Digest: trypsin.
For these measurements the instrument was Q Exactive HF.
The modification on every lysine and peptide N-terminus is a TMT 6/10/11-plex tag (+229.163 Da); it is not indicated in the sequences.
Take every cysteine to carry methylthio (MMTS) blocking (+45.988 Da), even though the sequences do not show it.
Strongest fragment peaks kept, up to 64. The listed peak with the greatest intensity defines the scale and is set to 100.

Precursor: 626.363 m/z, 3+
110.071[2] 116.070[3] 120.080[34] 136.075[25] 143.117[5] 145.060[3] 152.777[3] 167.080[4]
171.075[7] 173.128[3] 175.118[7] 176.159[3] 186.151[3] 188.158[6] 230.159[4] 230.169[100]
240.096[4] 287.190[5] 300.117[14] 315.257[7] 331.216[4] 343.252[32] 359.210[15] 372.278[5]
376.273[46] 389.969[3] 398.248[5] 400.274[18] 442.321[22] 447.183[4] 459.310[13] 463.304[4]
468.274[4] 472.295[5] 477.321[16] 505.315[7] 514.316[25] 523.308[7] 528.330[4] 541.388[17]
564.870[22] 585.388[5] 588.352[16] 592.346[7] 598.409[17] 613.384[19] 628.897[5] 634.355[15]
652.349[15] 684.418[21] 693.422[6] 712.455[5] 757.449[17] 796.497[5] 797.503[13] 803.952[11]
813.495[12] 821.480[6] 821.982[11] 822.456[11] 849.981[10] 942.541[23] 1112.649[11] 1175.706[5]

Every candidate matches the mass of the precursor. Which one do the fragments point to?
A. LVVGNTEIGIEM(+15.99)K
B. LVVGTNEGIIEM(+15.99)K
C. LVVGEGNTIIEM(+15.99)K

A. Count the b and y ions that match: 13 for A, 11 for B and 8 for C.

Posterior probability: 99%
Peak identities: cleaved tag at 230.169; y1 at 376.273; b1 at 343.252; b7 at 942.541; b2 at 442.321; b4 at 598.409; b3 at 541.388; y3-CH4SO at 588.352; y3 at 652.349; y2-CH4SO at 459.310; b6 at 813.495; b9 at 1112.649; y5 at 822.456; y2 at 523.308; a1 at 315.257; b5 at 712.455; y6++ at 468.274